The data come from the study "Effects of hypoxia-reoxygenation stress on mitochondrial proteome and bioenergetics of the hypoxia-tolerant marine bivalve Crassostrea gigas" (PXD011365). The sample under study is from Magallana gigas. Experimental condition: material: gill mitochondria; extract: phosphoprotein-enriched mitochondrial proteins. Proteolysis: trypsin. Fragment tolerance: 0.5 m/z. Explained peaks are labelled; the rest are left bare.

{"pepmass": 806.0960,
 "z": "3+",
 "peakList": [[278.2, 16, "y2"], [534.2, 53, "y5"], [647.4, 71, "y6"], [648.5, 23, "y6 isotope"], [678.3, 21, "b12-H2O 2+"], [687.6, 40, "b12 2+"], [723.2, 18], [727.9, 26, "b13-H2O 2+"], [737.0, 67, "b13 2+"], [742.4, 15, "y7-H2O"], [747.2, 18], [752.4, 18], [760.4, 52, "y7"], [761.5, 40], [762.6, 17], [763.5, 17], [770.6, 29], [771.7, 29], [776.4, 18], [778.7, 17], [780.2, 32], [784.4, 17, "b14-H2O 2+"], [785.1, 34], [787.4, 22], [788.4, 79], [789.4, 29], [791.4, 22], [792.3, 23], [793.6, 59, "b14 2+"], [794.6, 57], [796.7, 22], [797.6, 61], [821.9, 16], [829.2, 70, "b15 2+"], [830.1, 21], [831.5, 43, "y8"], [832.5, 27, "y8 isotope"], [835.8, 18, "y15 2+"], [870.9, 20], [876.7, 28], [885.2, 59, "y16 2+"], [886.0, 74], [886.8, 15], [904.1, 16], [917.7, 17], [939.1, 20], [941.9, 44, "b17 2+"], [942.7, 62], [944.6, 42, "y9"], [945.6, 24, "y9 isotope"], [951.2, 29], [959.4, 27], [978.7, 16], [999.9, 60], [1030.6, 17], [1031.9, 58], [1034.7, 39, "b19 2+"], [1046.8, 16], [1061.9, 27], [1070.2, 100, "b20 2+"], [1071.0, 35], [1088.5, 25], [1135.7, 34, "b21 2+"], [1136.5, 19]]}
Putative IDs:
1. VSQTTMVHQVDFVIALLNAAMK, 99%
Modified residues: none | Precursor mass error: +0.3 ppm | Backbone bonds with an ion: 11 of 21 | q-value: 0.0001 | Measured neutral mass: 2415.266 Da | Stretches of unproven order: V1-M6, H8-F12, N18-A19